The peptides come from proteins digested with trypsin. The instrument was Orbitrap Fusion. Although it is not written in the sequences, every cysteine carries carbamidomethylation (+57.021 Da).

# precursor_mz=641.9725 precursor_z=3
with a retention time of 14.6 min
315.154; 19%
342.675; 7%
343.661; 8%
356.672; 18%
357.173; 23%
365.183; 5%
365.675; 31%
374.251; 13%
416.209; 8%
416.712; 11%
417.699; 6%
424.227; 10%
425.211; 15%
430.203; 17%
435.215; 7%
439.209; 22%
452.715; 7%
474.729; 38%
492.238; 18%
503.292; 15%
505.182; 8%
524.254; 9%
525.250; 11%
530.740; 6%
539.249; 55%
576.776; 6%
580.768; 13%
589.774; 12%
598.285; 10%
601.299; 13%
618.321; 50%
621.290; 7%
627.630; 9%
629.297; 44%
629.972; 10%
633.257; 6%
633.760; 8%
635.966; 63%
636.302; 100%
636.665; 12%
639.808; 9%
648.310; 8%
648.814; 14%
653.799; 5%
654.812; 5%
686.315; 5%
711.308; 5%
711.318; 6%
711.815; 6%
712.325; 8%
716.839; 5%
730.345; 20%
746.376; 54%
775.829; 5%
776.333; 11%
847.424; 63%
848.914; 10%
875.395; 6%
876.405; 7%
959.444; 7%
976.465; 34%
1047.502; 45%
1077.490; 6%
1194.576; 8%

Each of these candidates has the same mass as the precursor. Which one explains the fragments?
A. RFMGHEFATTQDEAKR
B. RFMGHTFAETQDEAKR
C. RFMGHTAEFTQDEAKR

Candidate B.

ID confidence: 99%
Peak annotations:
* 315.154 = b5(2+)
* 356.672 = b6-H2O(2+)
* 365.183 = y6-NH3(2+)
* 365.675 = b6(2+)
* 374.251 = y3
* 430.203 = b7-H2O(2+)
* 435.215 = b3
* 439.209 = b7(2+)
* 474.729 = b8(2+)
* 492.238 = b4
* 503.292 = y4
* 524.254 = y9(2+)
* 530.740 = b9-NH3(2+)
* 539.249 = b9(2+)
* 580.768 = b10-H2O(2+)
* 589.774 = b10(2+)
* 601.299 = y5-NH3
* 618.321 = y5
* 629.297 = b5
* 635.966 = precursor-H2O(3+)
* 636.302 = precursor-NH3(3+)
* 648.310 = y11(2+)
* 653.799 = b11(2+)
* 711.318 = b12(2+)
* 711.815 = b12(2+)+i
* 712.325 = b6-H2O
* 716.839 = y12(2+)
* 730.345 = b6
* 746.376 = y6
* 775.829 = b13(2+)
* 847.424 = y7
* 875.395 = b15(2+)
* 959.444 = y8-NH3
* 976.465 = y8
* 1047.502 = y9
* 1077.490 = b9
* 1194.576 = y10